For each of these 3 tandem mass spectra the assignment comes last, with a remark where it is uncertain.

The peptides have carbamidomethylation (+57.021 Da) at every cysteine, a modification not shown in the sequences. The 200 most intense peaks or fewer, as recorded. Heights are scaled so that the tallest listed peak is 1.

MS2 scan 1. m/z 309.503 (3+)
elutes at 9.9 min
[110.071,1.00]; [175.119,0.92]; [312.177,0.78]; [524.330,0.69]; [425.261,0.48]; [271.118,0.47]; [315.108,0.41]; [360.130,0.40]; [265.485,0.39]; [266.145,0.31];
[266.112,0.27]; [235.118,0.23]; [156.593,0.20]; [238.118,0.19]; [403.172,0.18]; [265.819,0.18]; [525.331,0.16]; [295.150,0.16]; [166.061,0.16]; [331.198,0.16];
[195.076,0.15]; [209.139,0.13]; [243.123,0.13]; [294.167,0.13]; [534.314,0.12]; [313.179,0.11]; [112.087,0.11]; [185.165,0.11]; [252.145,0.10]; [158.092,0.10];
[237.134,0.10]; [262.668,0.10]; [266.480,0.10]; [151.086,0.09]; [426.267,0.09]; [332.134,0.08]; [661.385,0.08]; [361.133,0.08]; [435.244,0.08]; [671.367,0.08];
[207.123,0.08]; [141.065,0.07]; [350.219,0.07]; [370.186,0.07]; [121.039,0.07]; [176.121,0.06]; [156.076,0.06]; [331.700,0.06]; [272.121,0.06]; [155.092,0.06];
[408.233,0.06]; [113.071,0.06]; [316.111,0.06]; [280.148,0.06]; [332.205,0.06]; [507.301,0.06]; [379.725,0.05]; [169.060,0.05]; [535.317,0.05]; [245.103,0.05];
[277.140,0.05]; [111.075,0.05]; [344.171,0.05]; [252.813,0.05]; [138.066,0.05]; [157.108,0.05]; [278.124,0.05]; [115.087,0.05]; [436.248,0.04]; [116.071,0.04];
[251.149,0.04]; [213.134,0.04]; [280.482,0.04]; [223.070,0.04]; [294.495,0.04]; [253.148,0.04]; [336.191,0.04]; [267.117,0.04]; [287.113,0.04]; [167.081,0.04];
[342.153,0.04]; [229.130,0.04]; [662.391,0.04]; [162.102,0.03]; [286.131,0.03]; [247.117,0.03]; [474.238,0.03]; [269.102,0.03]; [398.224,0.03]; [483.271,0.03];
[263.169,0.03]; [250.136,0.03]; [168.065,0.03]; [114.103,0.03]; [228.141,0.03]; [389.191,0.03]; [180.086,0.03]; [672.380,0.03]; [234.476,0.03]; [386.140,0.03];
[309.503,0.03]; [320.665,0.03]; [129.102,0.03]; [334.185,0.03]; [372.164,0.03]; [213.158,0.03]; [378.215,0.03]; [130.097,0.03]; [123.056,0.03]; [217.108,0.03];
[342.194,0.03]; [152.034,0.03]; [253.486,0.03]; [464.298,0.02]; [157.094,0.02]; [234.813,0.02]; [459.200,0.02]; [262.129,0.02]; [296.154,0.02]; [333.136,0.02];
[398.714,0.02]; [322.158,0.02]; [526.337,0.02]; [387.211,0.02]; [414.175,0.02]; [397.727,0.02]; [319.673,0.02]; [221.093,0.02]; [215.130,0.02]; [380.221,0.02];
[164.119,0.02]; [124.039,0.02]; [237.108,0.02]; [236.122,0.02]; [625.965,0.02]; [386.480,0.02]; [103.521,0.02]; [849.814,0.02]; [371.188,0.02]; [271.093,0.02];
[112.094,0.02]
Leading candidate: AN(-17.03)PHVIHR
ID confidence: 0.75
Could also be: other, probability 0.25
Measured neutral mass: 925.487 Da
Interpreted peaks:
110.071 → imm(H)
111.075 → imm(H) isotope
112.087 → imm(R-NH3)
141.065 → a2
152.034 → b2-NH3
156.593 → y2++
157.094 → y2++ isotope
157.108 → y1-H2O
158.092 → y1-NH3
167.081 → internal N(-17.03)P-CO
169.060 → b2
175.119 → y1
176.121 → y1 isotope
185.165 → internal VI-CO
195.076 → internal N(-17.03)P
207.123 → internal PH-CO
209.139 → internal HV-CO
213.134 → y3++
213.158 → internal VI
235.118 → internal PH
236.122 → internal PH isotope
237.134 → internal HV
238.118 → a3
251.149 → internal IH
253.486 → y6+++
262.668 → y4++
263.169 → y4++ isotope
266.112 → b3
267.117 → b3 isotope
294.167 → y2-H2O
295.150 → y2-NH3
296.154 → y2-NH3 isotope
309.503 → precursor+++
312.177 → y2
313.179 → y2 isotope
331.198 → y5++
331.700 → y5++ isotope
332.134 → internal N(-17.03)PH
333.136 → internal N(-17.03)PH isotope
334.185 → internal PHV
350.219 → internal HVI
379.725 → y6++
403.172 → b4
408.233 → y3-NH3
425.261 → y3
426.267 → y3 isotope
507.301 → y4-NH3
524.330 → y4
525.331 → y4 isotope
526.337 → y4 2nd isotope
661.385 → y5
662.391 → y5 isotope

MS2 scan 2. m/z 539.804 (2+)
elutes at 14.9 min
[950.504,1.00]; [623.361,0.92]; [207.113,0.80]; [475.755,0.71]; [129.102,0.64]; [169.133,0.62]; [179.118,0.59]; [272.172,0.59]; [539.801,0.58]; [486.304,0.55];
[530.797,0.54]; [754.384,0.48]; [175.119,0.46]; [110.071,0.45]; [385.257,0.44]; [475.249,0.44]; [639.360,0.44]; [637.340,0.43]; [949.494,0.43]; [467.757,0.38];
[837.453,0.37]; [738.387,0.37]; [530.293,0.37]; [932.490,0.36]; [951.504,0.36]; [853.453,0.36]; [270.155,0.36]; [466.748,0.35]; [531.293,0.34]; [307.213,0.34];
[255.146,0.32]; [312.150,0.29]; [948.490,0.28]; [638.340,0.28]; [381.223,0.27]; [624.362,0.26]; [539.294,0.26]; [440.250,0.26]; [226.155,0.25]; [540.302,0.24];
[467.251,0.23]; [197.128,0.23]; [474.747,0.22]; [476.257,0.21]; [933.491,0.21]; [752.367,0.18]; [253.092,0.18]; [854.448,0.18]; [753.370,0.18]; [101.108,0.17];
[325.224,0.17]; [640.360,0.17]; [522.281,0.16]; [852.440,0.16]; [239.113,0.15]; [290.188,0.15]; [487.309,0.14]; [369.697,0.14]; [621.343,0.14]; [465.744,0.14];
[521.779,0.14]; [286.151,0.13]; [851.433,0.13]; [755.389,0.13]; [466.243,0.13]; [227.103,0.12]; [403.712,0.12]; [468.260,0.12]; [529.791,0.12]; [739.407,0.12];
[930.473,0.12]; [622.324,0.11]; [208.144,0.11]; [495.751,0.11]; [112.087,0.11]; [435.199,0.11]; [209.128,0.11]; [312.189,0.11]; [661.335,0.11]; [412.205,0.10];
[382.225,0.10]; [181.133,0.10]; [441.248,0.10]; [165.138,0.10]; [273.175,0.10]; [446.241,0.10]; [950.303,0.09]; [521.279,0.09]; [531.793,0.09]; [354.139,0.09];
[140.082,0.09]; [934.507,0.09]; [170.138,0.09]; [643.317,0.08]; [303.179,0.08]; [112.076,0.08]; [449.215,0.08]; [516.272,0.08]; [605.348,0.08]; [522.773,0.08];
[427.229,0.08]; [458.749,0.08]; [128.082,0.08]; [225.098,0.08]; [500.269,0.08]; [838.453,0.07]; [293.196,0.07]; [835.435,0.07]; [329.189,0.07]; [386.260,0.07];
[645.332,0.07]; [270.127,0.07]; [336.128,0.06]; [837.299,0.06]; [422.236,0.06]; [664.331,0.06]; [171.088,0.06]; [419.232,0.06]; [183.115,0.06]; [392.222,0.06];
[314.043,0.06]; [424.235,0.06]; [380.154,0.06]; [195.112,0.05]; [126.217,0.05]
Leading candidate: KPVDH(+15.99)TLPR
ID confidence: 0.75
Could also be: other, probability 0.25
Measured neutral mass: 1077.593 Da
Interpreted peaks:
101.108 → a1
110.071 → imm(H)
112.087 → imm(R-NH3)
175.119 → y1
208.144 → b2-H2O
209.128 → b2-NH3
226.155 → b2
255.146 → y2-NH3
272.172 → y2
273.175 → y2 isotope
307.213 → b3-H2O
312.189 → internal TLP
325.224 → b3
385.257 → y3
386.260 → y3 isotope
422.236 → b4-H2O
427.229 → y7++
440.250 → b4
466.748 → y8-H2O++
467.251 → y8-H2O++ isotope
475.755 → y8++
476.257 → y8++ isotope
486.304 → y4
487.309 → y4 isotope
530.797 → precursor-H2O++
539.801 → precursor++
540.302 → precursor++ isotope
621.343 → y5-H2O
622.324 → y5-NH3
639.360 → y5
640.360 → y5 isotope
754.384 → y6
755.389 → y6 isotope
835.435 → y7-H2O
853.453 → y7
932.490 → y8-H2O
933.491 → y8-H2O isotope
950.504 → y8
951.504 → y8 isotope

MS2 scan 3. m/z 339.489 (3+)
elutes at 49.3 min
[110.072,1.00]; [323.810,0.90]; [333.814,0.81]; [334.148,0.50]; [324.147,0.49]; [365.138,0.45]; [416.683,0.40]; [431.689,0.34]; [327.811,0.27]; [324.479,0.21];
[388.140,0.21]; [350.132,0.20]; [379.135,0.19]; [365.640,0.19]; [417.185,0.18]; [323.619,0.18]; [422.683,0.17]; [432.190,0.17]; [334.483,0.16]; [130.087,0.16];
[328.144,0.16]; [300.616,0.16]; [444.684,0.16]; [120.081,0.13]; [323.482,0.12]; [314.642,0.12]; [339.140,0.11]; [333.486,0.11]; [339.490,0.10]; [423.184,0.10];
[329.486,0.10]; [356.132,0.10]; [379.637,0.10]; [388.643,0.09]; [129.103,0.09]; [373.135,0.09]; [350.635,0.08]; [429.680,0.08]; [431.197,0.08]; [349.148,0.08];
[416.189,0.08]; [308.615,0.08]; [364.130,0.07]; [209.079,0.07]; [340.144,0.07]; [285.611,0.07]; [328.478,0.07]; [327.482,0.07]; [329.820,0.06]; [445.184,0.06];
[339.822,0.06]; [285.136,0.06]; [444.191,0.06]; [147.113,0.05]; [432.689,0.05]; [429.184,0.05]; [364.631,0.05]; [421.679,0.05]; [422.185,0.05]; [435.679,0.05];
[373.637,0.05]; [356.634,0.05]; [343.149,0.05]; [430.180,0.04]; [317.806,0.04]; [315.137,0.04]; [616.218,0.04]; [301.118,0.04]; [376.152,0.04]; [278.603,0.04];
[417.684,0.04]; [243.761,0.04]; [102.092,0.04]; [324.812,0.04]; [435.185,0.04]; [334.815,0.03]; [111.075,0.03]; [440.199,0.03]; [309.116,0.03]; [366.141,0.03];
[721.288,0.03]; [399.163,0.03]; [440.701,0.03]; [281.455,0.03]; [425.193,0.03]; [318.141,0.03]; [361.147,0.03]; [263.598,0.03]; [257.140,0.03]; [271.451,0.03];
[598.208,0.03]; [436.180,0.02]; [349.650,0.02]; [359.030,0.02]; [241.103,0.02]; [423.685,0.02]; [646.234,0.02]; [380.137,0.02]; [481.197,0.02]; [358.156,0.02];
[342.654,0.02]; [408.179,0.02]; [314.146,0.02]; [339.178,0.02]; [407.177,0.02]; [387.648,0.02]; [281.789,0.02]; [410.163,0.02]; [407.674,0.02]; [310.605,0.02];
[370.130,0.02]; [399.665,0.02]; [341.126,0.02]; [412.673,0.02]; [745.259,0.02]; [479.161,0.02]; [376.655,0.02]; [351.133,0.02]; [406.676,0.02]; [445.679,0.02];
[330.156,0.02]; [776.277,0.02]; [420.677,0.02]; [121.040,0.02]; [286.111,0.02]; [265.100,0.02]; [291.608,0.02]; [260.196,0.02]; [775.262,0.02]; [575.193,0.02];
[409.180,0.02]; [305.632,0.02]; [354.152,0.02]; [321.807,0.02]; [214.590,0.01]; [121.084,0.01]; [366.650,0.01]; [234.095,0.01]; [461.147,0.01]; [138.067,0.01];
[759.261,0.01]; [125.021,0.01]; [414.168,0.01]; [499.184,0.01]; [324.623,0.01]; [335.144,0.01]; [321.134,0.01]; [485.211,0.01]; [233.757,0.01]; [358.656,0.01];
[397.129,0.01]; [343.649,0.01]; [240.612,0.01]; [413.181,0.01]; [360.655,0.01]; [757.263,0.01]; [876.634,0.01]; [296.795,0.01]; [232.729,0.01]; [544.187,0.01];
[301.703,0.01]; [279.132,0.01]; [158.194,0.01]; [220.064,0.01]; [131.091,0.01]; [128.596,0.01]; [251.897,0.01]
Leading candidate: HFSFAEIK + a calcium ion in place of two protons (+37.947 Da) (site open)
ID confidence: 0.75
Could also be: other, probability 0.25
Measured neutral mass: 1015.445 Da
Interpreted peaks:
110.072 → imm(H)
111.075 → imm(H) isotope
120.081 → imm(F)
121.084 → imm(F) isotope
129.103 → y1-H2O
130.087 → y1-NH3
131.091 → y1-NH3 isotope
147.113 → y1
240.612 → y4-H2O++
241.103 → y4-NH3++
257.140 → a2
260.196 → y2
285.136 → b2
314.146 → y5-H2O++
314.642 → y5-NH3++
333.486 → precursor-H2O+++
333.814 → precursor-NH3+++
334.148 → precursor-NH3+++ isotope
334.483 → precursor-NH3+++ 2nd isotope
334.815 → precursor-NH3+++ 3rd isotope
339.490 → precursor+++
339.822 → precursor+++ isotope
354.152 → b3-H2O
358.156 → y6-NH3++
358.656 → y6-NH3++ isotope
370.130 → b6-H2O++
379.135 → b6++
379.637 → b6++ isotope
380.137 → b6++ 2nd isotope
409.180 → y3-H2O
410.163 → y3-NH3
431.197 → y7-H2O++
431.689 → y7-NH3++
432.190 → y7-NH3++ isotope
432.689 → y7-NH3++ 2nd isotope
435.679 → b7++
436.180 → b7++ isotope
440.199 → y7++
440.701 → y7++ isotope
481.197 → y4-NH3
499.184 → internal FAE(+37.95)I
757.263 → b6

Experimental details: Derived from Arabidopsis thaliana. IP pull-down proteins on beads denatured in GdmCl, filter-aided trypsin digestion (10 kDa), C18 stage-tip desalting; nanoLC C18 90 min gradient on Q Exactive HF-X, positive DDA top-20 HCD. Conditions of this sample: material: immunoprecipitated protein; extract: immunoprecipitation, tryptic digest. The proteins underwent trypsin digestion. The peptide ions were fragmented by HCD.